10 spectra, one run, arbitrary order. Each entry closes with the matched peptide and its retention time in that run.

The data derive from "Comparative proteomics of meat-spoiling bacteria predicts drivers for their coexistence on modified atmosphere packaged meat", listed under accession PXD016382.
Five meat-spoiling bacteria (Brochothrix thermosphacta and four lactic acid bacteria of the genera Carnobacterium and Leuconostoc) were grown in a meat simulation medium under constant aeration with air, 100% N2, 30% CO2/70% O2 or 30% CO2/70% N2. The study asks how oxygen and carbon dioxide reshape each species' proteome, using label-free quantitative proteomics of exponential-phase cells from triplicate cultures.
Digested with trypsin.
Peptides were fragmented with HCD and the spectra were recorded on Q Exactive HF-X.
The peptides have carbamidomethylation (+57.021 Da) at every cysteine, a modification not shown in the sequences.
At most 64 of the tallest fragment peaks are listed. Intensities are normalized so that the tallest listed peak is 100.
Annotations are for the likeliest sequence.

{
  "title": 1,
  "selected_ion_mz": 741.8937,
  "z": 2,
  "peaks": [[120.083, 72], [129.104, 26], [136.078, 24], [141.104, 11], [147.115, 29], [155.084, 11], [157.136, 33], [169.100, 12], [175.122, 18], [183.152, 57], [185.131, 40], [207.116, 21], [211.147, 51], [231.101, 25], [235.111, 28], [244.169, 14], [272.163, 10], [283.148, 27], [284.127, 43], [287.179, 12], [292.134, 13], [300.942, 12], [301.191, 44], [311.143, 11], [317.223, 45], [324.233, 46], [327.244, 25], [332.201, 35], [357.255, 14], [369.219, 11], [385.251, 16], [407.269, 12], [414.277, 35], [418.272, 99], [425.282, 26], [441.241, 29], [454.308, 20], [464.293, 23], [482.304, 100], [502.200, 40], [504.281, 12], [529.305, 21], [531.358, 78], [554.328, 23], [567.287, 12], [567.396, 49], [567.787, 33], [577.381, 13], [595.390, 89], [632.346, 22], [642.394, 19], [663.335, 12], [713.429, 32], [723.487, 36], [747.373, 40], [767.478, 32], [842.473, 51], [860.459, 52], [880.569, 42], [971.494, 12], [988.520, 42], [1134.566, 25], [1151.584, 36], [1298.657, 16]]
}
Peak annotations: y1 +R = 175.12, y4 +SLE = 504.28, y5 +Q = 632.35, y6 +D = 747.37, y7 +L = 860.46, y8 +Q = 988.52, y9 +Y = 1151.58, y10 +F = 1298.66, b2 +AL = 185.13, b3 +F = 332.20, y8-NH3 = 971.49, y9-NH3 = 1134.57, y9-H2O(2+) = 567.29, y9-NH3(2+) = 567.79, a2 = 157.14, F immonium = 120.08, Y immonium = 136.08
Possible identities:
1) ALFYQLDQSLER [0.99]
RT (min): 54.7

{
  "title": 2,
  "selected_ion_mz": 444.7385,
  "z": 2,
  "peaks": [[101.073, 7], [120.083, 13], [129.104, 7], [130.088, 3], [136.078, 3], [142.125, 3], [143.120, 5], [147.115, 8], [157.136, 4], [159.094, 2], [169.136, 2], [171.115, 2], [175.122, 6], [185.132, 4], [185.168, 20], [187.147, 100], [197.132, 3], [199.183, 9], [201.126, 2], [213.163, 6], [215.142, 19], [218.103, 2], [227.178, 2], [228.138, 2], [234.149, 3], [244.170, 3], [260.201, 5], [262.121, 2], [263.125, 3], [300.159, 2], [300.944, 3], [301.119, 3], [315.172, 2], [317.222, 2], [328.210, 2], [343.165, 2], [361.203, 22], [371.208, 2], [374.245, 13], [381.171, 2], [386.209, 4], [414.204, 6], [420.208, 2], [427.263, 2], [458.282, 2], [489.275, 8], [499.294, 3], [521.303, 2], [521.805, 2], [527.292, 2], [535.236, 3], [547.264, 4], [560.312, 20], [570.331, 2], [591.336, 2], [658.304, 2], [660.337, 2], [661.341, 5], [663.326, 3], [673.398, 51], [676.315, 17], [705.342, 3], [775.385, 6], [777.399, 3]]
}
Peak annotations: y1 +R = 175.12, y2 +W = 361.20, y5 +EAD = 676.32, y6 +V = 775.39, b2 +IV = 213.16, y5-H2O = 658.30, a2 = 185.17, W immonium = 159.09
Possible identities:
1) IVEADWR [0.98]
Probable co-eluting peptide: TIIADGGIK (2+), giving y1 = 147.12, b2 = 215.14, y2 = 260.20, y3 = 317.22, y4 = 374.25, y5 = 489.28, y6 = 560.31, y7 = 673.40
RT (min): 37.7

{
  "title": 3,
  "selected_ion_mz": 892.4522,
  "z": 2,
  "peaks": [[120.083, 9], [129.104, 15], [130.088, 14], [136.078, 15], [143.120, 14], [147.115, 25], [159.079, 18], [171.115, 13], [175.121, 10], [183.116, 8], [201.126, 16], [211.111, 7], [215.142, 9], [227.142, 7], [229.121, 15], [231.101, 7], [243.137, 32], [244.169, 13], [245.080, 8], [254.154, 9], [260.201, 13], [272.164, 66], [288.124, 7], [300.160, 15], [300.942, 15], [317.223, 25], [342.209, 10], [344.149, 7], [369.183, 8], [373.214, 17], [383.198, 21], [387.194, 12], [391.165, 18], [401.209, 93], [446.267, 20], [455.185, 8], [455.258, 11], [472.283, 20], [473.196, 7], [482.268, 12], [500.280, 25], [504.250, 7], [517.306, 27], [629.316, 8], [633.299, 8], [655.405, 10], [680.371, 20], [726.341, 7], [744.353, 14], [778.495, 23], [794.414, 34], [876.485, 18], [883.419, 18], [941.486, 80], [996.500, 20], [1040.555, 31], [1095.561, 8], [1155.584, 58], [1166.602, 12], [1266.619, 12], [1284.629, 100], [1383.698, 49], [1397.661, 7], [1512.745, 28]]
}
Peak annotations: y1 +K = 147.12, y2 +I = 260.20, y3 +G = 317.22, y4 +E = 446.27, y5 +A = 517.31, y6 +Y = 680.37, y7 +N = 794.41, y8 +F = 941.49, y9 +V = 1040.56, y10 +D = 1155.58, y11 +E = 1284.63, y12 +V = 1383.70, y13 +E = 1512.75, b2 +TG = 159.08, b3 +I = 272.16, b4 +E = 401.21, b5 +V = 500.28, b7 +ED = 744.35, y1-H2O = 129.10, y1-NH3 = 130.09, y11-H2O = 1266.62, b3-H2O = 254.15, b4-H2O = 383.20, b5-H2O = 482.27, b7-H2O = 726.34, a3 = 244.17, a4 = 373.21, a5 = 472.28, int(GI-CO) = 143.12, int(GI) = 171.12, int(EV-CO) = 201.13, int(EV-H2O) = 211.11, int(IE-CO) = 215.14, int(EV) = 229.12, int(IE) = 243.14, int(ED) = 245.08, int(GIE) = 300.16, int(IEV) = 342.21, int(VED) = 344.15, int(EVED) = 473.20, F immonium = 120.08, Y immonium = 136.08
Possible identities:
1) TGIEVEDVFNYAEGIK [0.99]
RT (min): 59.2

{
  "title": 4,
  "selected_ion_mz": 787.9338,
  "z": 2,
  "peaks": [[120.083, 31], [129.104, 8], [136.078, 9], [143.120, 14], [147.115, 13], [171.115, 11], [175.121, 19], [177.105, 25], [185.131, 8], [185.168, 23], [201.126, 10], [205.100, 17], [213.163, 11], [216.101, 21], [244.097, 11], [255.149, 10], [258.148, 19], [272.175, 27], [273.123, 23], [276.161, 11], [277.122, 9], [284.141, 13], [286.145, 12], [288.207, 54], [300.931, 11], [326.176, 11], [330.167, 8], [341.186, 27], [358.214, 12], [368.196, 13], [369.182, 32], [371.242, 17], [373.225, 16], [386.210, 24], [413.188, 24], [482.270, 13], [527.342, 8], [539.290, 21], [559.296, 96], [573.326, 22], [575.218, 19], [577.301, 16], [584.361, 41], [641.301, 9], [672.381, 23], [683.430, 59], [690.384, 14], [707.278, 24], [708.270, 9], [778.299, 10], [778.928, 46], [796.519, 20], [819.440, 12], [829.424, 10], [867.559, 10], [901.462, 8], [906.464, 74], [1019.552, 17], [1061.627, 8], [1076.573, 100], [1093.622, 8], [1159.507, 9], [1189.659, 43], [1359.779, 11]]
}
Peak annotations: y1 +R = 175.12, y2 +L = 288.21, y5 +SSD = 577.30, y6 +L = 690.38, y8 +SE = 906.46, y9 +I = 1019.55, y10 +G = 1076.57, y11 +L = 1189.66, y13 +GL = 1359.78, b2 +QS = 216.10, b3 +G = 273.12, b4 +L = 386.21, y5-H2O = 559.30, y6-H2O = 672.38, b4-H2O = 368.20, b4-NH3 = 369.18, b5-NH3 = 482.27, b6-NH3 = 539.29, a4 = 358.21, precursor-H2O(2+) = 778.93, int(GL-CO) = 143.12, int(GL) = 171.12, int(IS) = 201.13, int(SGL) = 258.15
Possible identities:
1) QSGLLGISELSSDLR [0.99]
RT (min): 58.0

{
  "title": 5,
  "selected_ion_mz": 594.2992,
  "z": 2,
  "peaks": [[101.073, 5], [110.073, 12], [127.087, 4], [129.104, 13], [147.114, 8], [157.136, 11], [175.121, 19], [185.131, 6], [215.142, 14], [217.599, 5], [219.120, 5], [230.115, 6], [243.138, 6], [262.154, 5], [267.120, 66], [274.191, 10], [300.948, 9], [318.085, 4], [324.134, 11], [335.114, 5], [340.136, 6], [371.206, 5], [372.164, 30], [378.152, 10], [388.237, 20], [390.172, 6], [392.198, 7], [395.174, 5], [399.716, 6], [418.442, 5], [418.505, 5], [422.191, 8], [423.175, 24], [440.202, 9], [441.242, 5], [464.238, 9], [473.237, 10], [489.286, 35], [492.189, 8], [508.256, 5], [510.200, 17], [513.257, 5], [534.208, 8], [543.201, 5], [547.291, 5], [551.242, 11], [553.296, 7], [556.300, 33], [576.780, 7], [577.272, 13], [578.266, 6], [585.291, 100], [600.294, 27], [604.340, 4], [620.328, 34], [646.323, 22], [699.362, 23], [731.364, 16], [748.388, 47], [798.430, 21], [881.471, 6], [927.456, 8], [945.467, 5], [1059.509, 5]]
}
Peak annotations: y1 +R = 175.12, y2 +S = 262.15, y4 +NH = 513.26, y5 +S = 600.29, y6 +V = 699.36, y7 +V = 798.43, y7(2+) = 399.72, y8 +M(+15.99) = 945.47, y8(2+) = 473.24, b2 +EI = 243.14, b3 +M(+15.99) = 390.17, y8-CH4SO = 881.47, y8-H2O = 927.46, b3-H2O = 372.16, a2 = 215.14, precursor-H2O(2+) = 585.29, H immonium = 110.07
Possible identities:
1) EIM(+15.99)VVSNHSR [0.90]
RT (min): 27.2

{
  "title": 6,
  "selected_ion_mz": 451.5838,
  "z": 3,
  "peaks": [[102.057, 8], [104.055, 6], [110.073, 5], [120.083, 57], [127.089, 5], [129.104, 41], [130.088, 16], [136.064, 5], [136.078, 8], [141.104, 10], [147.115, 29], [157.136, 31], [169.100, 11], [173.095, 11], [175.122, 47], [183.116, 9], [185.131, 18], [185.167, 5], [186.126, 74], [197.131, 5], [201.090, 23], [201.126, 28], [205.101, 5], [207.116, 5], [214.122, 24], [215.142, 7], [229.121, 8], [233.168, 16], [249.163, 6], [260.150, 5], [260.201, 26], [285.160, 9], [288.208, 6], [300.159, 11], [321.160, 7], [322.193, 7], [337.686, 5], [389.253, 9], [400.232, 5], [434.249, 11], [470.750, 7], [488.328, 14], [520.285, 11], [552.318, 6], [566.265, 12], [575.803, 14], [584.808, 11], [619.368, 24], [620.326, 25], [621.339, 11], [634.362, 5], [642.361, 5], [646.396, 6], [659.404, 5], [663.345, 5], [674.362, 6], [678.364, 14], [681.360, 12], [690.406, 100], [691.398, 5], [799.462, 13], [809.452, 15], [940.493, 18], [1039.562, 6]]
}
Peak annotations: y1 +K = 147.12, y2 +L = 260.20, y5 +EYE = 681.36, y6 +K = 809.45, y7 +M = 940.49, y7(2+) = 470.75, y8 +V = 1039.56, y8(2+) = 520.29, y9(2+) +E = 584.81, y10(2+) +A = 620.33, b2 +LA = 185.13, y1-H2O = 129.10, y1-NH3 = 130.09, y5-H2O = 663.35, y9-H2O(2+) = 575.80, a2 = 157.14, int(AEV) = 300.16, E immonium = 102.06, M immonium = 104.06, Y immonium = 136.08
Possible identities:
1) LAEVMKEYELK [0.99]
Probable co-eluting peptide: NVAMVTLR (2+), giving y1 = 175.12, b2 = 214.12, b3 = 285.16, y2 = 288.21, y3 = 389.25, y4 = 488.33, y5 = 619.37, y6 = 690.41
RT (min): 42.3

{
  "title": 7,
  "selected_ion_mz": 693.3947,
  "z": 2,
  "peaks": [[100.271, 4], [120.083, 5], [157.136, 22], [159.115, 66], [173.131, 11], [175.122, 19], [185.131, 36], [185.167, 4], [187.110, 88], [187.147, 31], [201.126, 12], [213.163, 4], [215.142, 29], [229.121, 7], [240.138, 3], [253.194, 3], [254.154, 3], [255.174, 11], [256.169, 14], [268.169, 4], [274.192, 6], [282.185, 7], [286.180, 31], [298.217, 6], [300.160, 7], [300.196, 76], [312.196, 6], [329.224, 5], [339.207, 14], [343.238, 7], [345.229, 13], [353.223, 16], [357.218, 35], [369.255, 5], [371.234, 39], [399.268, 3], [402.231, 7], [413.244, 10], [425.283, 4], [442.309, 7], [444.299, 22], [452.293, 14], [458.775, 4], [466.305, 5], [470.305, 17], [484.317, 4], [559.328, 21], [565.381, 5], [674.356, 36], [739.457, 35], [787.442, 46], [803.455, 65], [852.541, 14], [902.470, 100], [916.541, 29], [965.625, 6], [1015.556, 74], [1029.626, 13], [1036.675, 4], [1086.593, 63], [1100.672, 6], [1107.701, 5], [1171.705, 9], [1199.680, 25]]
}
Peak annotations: y1 +R = 175.12, y2 +V = 274.19, y3 +A = 345.23, y4 +V = 444.30, y5 +D = 559.33, y6 +D = 674.36, y7 +L = 787.44, y8 +D = 902.47, y9 +L = 1015.56, y10 +A = 1086.59, y11 +L = 1199.68, b2 +SV = 187.11, b3 +L = 300.20, b4 +A = 371.23, b5 +L = 484.32, b3-H2O = 282.19, b4-H2O = 353.22, b5-H2O = 466.31, a2 = 159.12, a4 = 343.24, int(LA-CO) = 157.14, int(LA) = 185.13, int(VL-CO) = 185.17, int(LD-CO) = 201.13, int(VL) = 213.16, int(LD) = 229.12, int(LAL) = 298.22, int(ALD) = 300.16, int(LALD) = 413.24
Possible identities:
1) SVLALDLDDVAVR [0.99]
Probable co-eluting peptide: TLAAILPAM(+15.99)LTVR (2+), giving b2 = 215.14, b3 = 286.18, b4 = 357.22, b5 = 470.31, y7 = 803.46, y8 = 916.54, y9 = 1029.63, y10 = 1100.67, y11 = 1171.71
RT (min): 57.2

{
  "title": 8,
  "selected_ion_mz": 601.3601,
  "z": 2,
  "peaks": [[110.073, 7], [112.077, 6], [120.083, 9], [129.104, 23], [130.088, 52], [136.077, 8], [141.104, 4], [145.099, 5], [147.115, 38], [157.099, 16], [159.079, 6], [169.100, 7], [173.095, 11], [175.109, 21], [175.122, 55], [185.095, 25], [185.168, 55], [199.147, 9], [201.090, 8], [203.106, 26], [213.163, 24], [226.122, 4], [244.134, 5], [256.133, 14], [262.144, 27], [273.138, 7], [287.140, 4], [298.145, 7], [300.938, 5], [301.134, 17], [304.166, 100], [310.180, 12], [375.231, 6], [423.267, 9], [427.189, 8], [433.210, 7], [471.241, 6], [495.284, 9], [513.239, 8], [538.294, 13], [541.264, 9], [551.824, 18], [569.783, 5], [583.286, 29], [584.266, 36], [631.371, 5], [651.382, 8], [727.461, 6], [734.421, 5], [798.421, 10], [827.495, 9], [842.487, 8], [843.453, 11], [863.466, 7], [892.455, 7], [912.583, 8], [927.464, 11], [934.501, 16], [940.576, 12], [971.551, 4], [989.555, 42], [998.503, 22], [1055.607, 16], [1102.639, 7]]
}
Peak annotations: y1 +K = 147.12, y2 +D = 262.14, y3 +I = 375.23, y6 +RPV = 727.46, y7 +D = 842.49, y8 +F = 989.56, y8(2+) = 495.28, y9 +L = 1102.64, y9(2+) = 551.82, b2 +VL = 213.16, b5 +FDR = 631.37, b7 +PV = 827.50, b8 +I = 940.58, b9 +D = 1055.61, y1-H2O = 129.10, y1-NH3 = 130.09, y2-H2O = 244.13, y8-H2O = 971.55, a2 = 185.17, a8 = 912.58, F immonium = 120.08
Possible identities:
1) VLFDRPVIDK [0.99]
Probable co-eluting peptide: TTAEM(+15.99)IDLYK (2+), giving b2 = 203.11, y2 = 310.18, y3 = 423.27, y4 = 538.29, y5 = 651.38, y6 = 798.42, y7 = 927.46, y8 = 998.50
RT (min): 42.4

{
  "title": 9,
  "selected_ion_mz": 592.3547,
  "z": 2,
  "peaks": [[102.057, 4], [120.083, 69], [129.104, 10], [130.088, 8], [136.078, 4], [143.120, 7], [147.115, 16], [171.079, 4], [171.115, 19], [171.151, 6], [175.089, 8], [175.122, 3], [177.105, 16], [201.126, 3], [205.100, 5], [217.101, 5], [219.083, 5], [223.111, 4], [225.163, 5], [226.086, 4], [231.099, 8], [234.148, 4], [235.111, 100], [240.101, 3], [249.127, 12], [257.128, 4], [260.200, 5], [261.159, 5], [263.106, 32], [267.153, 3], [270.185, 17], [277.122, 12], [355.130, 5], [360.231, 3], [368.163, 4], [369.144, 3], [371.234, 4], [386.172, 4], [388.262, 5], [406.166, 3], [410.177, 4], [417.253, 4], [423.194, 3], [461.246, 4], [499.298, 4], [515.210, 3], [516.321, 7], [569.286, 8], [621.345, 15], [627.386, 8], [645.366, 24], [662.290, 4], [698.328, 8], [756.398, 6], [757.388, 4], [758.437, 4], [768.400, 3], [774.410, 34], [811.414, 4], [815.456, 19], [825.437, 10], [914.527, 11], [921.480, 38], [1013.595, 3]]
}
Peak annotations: y1 +K = 147.12, y2 +N = 261.16, y3 +V = 360.23, y6 +GPI = 627.39, y7 +M = 758.44, y8 +G = 815.46, y9 +V = 914.53, y10 +V = 1013.60, b2 +VA = 171.12, b3 +V = 270.19, y1-H2O = 129.10, y1-NH3 = 130.09, a2 = 143.12
Possible identities:
1) VAVVGMGPIVNK [0.99]
Probable co-eluting peptide: DFFEEQQIK (2+), giving y2 = 260.20, b2 = 263.11, y3 = 388.26, b3 = 410.18, y4 = 516.32, y5 = 645.37, y6 = 774.41, y7 = 921.48
RT (min): 45.9

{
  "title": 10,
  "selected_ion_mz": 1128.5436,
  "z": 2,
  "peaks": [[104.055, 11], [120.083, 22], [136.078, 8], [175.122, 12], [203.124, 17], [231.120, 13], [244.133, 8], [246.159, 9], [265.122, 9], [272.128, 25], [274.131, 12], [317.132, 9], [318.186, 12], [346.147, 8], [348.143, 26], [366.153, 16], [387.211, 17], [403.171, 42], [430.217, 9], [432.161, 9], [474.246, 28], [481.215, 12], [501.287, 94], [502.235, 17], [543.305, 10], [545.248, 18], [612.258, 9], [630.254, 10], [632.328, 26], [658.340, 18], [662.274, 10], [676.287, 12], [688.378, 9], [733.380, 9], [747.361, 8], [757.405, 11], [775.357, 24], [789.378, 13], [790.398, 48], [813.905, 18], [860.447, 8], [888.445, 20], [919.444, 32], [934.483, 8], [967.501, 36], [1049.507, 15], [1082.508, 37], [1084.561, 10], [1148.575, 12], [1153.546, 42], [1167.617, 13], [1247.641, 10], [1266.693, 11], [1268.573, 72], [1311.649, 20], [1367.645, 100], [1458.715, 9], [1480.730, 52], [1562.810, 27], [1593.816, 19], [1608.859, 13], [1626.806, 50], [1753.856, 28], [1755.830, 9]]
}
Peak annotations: y1 +R = 175.12, y2 +A = 246.16, y6 = 688.38, y8 +M(+15.99)V = 934.48, y9 +D = 1049.51, y10 +V = 1148.58, y11 +Y = 1311.65, y12 +F = 1458.72, y14 +PA = 1626.81, y14(2+) = 813.91, b3 +MSF = 366.15, y11-CH4SO = 1247.64, y14-CH4SO = 1562.81, b3-H2O = 348.14, b5-H2O = 612.26, M immonium = 104.06, F immonium = 120.08, Y immonium = 136.08
Possible identities:
1) MSFYTPAFYVDM(+15.99)VELAEAR [0.99]
Probable co-eluting peptide: MVDGVCLIVDAYEGTMPQTR (2+), giving b2 = 231.12, b3 = 346.15, b4 = 403.17, y4 = 501.29, y5 = 632.33, b6 = 662.27, y6 = 733.38, b7 = 775.36, y7 = 790.40, b8 = 888.45, y8 = 919.44, y9 = 1082.51, y10 = 1153.55, y11 = 1268.57, y12 = 1367.65, y13 = 1480.73, y14 = 1593.82, y15 = 1753.86
RT (min): 62.7